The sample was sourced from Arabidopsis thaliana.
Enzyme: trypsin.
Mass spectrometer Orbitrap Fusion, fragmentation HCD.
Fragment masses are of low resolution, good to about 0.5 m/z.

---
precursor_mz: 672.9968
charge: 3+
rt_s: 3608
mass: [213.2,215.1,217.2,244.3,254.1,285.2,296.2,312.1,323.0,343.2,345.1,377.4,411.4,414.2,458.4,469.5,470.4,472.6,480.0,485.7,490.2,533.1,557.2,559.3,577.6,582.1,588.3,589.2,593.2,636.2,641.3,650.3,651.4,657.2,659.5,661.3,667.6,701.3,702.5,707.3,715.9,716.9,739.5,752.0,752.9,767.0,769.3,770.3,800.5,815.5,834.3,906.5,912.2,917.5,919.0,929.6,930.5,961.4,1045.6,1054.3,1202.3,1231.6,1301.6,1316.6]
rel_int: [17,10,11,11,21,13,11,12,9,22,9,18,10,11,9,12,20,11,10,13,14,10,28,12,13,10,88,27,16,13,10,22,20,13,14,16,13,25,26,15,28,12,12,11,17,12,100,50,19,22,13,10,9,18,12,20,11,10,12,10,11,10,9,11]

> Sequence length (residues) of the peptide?
18 amino acid residues.

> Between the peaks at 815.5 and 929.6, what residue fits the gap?
The separation is 114.1, consistent with asparagine (N) at residue mass 114.0.

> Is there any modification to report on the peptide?
Negative.

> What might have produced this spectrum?
RPTDSPDFGDNNLVGWVK 99%

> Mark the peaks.
588.3 y5 | 701.3 y6 | 815.5 y7 | 929.6 y8 | 254.1 b2 | 557.2 b5 | 769.3 b7 | 1316.6 b12 | 414.2 y3-H2O | 589.2 y5 M+1 | 770.3 b7 M+1 | 930.5 y8 M+1

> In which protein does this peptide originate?
Protein BRASSINOSTEROID INSENSITIVE 1 (BRI1, O22476), residues 1084 to 1101; it is shared, with other genes numbering 2.

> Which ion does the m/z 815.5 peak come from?
That peak, m/z 815.5, is y7: the last 7 residues (NLVGWVK), charge 1+.

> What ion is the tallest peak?
The ion b7 gives the peak at m/z 769.3; it corresponds to the first 7 residues (RPTDSPD), charge 1+.

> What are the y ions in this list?
y5, y6, y7 and y8.